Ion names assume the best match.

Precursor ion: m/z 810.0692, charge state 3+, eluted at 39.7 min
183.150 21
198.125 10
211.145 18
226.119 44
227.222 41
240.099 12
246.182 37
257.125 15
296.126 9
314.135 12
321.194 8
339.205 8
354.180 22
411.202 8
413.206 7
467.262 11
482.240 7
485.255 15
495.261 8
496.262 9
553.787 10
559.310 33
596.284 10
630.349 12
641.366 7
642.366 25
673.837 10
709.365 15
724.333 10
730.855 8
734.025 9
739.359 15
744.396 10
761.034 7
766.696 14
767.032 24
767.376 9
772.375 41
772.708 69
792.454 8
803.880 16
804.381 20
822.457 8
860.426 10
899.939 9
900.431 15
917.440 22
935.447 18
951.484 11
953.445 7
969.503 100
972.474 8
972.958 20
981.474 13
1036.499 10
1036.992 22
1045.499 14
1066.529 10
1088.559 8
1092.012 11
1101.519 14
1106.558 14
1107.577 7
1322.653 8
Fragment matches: 246.18 = y2, 559.31 = y5, 630.35 = y6, 744.40 = y7, 969.50 = y9, 485.26 = y9^2+, 1106.56 = y10, 553.79 = y10^2+, 739.36 = y13^2+, 803.88 = y14^2+, 860.43 = y15^2+, 917.44 = y16^2+, 981.47 = y17^2+, 1045.50 = y18^2+, 772.38 = y20^3+, 211.15 = b2, 339.21 = b3, 467.26 = b4, 709.37 = b6, 822.46 = b7, 951.48 = b8, 1066.53 = b9, 1322.65 = b11, 899.94 = b15^2+, 935.45 = b16^2+, 1092.01 = b19^2+, 1088.56 = y10-H2O, 730.86 = y13-NH3^2+, 972.47 = y17-H2O^2+, 972.96 = y17-NH3^2+, 1036.50 = y18-H2O^2+, 1036.99 = y18-NH3^2+, 321.19 = b3-H2O, 183.15 = a2, 198.13 = internal PQ-CO, 226.12 = internal PQ, 257.13 = internal QQ, 296.13 = internal PSE-H2O, 314.14 = internal PSE, 354.18 = internal PQQ, 411.20 = internal PQNA, 413.21 = internal PSEV, 482.24 = internal PQQQ, 596.28 = internal PQQQN, 772.71 = y20^3+ 13C, 804.38 = y14^2+ 13C
Leading candidate: LPQQQNLEDQQHPQNAPSEVK
Chance of being right: 99%
Modifications: none; Calculated mass: 2427.1779 Da; Precursor error: +3.3 ppm; Share of listed intensity explained: 78%; Bond coverage: 15 of 20; Protein: Beta-1,4-N-acetylgalactosaminyltransferase (b4galnt3b, F1QYH1); Position in protein: 510-530; Taxon: Danio rerio

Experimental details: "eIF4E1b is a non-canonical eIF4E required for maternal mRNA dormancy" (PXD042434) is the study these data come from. Species of origin: Danio rerio. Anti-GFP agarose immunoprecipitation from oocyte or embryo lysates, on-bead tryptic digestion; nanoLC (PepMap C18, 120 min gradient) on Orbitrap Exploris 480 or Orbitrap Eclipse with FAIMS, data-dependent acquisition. The peptides result from digestion with trypsin. Tandem mass spectra were obtained by HCD.